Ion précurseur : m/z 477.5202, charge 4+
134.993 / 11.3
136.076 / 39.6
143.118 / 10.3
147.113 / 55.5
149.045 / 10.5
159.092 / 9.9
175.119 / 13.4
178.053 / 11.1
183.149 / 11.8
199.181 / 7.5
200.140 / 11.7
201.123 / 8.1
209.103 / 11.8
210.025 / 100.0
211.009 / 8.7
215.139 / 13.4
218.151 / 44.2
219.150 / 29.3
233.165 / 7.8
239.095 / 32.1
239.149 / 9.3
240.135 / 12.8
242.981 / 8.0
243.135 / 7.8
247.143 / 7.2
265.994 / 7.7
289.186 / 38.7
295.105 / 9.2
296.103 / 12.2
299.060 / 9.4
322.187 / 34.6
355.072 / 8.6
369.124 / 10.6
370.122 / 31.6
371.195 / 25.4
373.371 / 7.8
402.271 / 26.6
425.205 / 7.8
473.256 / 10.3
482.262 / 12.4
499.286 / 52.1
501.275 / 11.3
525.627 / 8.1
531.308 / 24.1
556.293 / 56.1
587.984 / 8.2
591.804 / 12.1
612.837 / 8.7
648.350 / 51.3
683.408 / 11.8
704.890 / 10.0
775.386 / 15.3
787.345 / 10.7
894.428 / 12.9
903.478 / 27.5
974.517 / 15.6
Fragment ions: 147.113: y1; 218.151: y2; 289.186: y3; 402.271: y4; 531.308: y5; 775.386: y7; 903.478: y8; 974.517: y9; 556.293: y10++; 371.195: y10+++; 612.837: y11++; 648.350: y12++; 704.890: y13++; 499.286: b4; 683.408: b6; 200.140: y2-H2O; 201.123: y2-NH3; 239.149: b2-H2O; 240.135: b2-NH3; 482.262: b4-NH3; 473.256: parent-NH3++++; 209.103: int. HA; 215.139: int. EL-CO; 243.135: int. EL; 322.187: int. ALH
Sequence: KQELIALHAKEDEIAAK
Conf.: 99%
Calculated monoisotopic mass: 1906.0524 Da; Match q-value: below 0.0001; From protein: Large ribosomal subunit protein eL19 (RpL19, P36241); Position in protein: 181-197; Measured neutral mass: 1906.052 Da; Residues whose order the peaks leave open: K1-L4, E11-D12

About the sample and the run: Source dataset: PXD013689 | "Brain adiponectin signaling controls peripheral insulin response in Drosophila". The sample was obtained from Drosophila melanogaster. The sample: material: whole larvae lysate; extract: anti-Myc immunoprecipitation. The proteins underwent trypsin digestion. For these measurements the instrument was Q Exactive.